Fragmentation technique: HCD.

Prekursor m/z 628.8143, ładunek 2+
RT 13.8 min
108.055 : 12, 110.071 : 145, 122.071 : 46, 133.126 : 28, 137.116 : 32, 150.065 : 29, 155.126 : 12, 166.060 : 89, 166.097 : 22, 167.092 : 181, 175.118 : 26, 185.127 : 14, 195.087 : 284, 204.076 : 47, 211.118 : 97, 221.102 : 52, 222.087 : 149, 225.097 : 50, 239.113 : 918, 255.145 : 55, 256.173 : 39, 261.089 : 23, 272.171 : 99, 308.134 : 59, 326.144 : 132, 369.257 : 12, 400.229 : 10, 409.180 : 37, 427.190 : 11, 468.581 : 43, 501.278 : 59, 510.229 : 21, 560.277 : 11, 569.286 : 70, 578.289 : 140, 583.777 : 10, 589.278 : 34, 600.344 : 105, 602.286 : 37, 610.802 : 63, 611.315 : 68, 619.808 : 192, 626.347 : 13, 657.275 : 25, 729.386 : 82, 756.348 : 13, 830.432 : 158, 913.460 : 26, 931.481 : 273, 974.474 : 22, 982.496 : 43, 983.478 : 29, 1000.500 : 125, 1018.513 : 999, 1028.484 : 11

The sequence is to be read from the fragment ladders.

The precursor has m/z 628.8143 and charge 2+, which gives a neutral mass of 1255.614 Da.

Reading from the C-terminal end, the y series starts at water plus a proton (19.018):
y1 175.118: +156.100 = R
y2 272.171: +97.053 = P
y3 400.229: +128.058 = Q
y4 501.278: +101.049 = T
y5 600.344: +99.066 = V
y6 729.386: +129.042 = E
y7 830.432: +101.046 = T
y8 931.481: +101.049 = T
y9 1018.513: +87.032 = S
Final y -> MH+: 238.11 = tentatively H + T, order unknown

b ions read from the N-terminal end; the starting point is a proton (1.007):
b2 239.113: +238.106 = tentatively H + T, order unknown
b3 326.144: +87.031 = S
b4 427.190: +101.046 = T
b6 657.275: +230.085 = tentatively E + T, order unknown
b7 756.348: +99.073 = V

Together the steps give [gap 238.106]STTEVTQPR, with each open stretch written as its mass.

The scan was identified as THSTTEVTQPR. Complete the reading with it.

Gap 238.106 -> TH (238.107)
Whole peptide: calculated 1255.616 Da, measured 1255.614.

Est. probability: 99%
Peak labels: y1 +R = 175.118, y2 +P = 272.171, y3 +Q = 400.229, y4 +T = 501.278, y5 +V = 600.344, y6 +E = 729.386, y7 +T = 830.432, y8 +T = 931.481, y9 +S = 1018.513, y10++ +H = 578.289, b2 +TH = 239.113, b3 +S = 326.144, b4 +T = 427.190, b6 +TE = 657.275, b7 +V = 756.348, y2-NH3 = 255.145, y9-H2O = 1000.500, y10-H2O++ = 569.286, b2-H2O = 221.102, b3-H2O = 308.134, b4-H2O = 409.180, b5-H2O = 510.229, a2 = 211.118, precursor-H2O++ = 619.808, internal HS = 225.097, imm H = 110.071